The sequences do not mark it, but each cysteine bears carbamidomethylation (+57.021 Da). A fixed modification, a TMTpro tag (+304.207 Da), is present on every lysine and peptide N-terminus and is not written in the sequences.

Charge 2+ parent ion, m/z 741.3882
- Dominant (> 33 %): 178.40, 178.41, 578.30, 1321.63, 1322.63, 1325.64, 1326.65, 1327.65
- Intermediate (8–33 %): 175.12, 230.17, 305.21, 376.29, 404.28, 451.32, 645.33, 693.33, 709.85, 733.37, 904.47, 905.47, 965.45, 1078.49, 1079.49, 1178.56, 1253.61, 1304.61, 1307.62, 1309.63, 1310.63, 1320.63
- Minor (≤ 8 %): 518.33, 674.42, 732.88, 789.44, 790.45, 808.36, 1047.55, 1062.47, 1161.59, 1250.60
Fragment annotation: 175.12 y1; 578.30 y5; 693.33 y6; 808.36 y7; 1078.49 y10; 404.28 b1; 518.33 b2; 674.42 b4; 789.44 b5; 904.47 b6; 376.29 a1; 305.21 intact tag
Suggested sequence: VNGVDDAANFR, 0.99
Elemental formula: C57[13C]7H101N17[15N]2O21; Calculated mass: 1480.7595 Da; Error: +1.6 ppm; Share of listed intensity explained: 22%; Backbone bonds with an ion: 6 of 10; Protein: Unconventional myosin-Ib (MYO1B, O43795); Location: 242-252; Measured neutral mass: 1480.762 Da; Order not fixed by the main ion series: G3-V4, A7-F10

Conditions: Sampled organism(s): Homo sapiens. Experimental condition: strain: HCT116; material: cell lysate; extract: soluble fraction after 48-58 °C heat gradient; multiplexed treatments: water control, O-acetyl-ADP-ribose, ADP-ribose, nicotinamide, NAD, AMP (1 mM each). Digestion enzyme: trypsin. Note that the data were acquired on Orbitrap Fusion Lumos with HCD fragmentation.